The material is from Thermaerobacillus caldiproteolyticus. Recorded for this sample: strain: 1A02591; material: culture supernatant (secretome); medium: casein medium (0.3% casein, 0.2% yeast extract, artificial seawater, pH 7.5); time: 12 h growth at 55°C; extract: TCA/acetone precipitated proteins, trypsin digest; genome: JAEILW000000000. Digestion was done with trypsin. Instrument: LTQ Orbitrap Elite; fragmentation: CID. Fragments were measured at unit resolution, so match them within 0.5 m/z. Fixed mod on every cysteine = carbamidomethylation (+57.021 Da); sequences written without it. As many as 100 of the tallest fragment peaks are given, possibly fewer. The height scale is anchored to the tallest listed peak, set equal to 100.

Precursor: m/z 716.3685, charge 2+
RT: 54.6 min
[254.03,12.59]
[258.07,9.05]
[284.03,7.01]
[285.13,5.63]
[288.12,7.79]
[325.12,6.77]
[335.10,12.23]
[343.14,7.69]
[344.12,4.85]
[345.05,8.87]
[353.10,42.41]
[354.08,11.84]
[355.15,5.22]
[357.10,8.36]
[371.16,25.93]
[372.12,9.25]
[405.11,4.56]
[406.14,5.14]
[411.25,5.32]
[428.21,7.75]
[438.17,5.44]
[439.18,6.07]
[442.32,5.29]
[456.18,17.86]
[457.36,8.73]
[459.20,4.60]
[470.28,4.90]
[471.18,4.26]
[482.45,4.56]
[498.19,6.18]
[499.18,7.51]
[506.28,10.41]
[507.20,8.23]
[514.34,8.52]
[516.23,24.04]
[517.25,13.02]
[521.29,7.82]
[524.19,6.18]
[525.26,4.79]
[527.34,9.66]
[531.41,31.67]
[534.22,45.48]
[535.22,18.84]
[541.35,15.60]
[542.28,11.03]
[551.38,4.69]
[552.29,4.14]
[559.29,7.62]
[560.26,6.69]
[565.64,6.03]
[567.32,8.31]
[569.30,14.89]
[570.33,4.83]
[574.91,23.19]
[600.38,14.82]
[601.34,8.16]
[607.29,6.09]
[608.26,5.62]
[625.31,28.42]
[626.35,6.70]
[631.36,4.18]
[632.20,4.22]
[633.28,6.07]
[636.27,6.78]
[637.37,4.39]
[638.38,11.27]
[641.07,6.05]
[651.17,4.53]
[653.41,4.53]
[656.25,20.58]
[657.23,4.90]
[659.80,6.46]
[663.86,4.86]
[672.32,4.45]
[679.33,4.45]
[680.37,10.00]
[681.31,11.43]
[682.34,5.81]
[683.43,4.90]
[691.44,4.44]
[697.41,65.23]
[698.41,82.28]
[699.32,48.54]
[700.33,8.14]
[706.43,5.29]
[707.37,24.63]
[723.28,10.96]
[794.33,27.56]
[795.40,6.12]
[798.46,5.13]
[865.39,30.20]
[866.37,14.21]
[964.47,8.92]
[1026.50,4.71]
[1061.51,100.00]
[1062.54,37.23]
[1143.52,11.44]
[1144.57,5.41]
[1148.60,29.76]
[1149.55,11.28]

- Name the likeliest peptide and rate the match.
  IGISPVAASDDGTTK
Match confidence: very strong

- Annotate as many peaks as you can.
  y11 (1061.51) | b4-H2O or y7-H2O++ (353.10) | y11 M+1 (1062.54) | y11++ (531.41) | y9 (865.39) | y12 (1148.60) | y8 (794.33) | b4 (371.16) | precursor-H2O++ (707.37) | y12++ (574.91) | y9 M+1 (866.37) | y12 M+1 (1149.55) | b7 (638.38) | y7 (723.28) | b4 M+1 (372.12) | y10 (964.47) | b6 (567.32) | y5 (521.29) | a4 (343.14) | y6 (636.27) | y14++ (659.80) | y8 M+1 (795.40) | y4 (406.14) | b11 (1026.50) | b8-H2O (691.44) | y13++ (631.36)

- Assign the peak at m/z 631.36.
  The annotation at m/z 631.36 is y13++, which stands for the last 13 residues (ISPVAASDDGTTK), charge 2+.

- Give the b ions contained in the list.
  b4, b6, b7 and b11.